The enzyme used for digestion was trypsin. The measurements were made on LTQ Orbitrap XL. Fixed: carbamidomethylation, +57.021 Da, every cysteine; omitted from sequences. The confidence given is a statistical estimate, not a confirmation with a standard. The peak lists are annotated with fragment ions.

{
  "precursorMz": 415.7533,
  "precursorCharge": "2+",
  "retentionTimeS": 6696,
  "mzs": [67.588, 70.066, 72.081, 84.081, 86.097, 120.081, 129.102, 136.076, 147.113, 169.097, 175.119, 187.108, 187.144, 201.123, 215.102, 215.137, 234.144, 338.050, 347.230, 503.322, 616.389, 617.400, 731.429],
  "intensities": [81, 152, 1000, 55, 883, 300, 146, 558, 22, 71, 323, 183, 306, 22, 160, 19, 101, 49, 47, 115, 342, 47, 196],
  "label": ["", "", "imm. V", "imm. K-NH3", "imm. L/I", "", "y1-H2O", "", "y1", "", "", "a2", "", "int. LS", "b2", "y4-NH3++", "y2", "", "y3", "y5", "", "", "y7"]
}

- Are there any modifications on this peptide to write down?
  No modification to report.

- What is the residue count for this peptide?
  The peptide is 8 residues long.

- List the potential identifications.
  VDLGVLSK
Chance of being right: 99%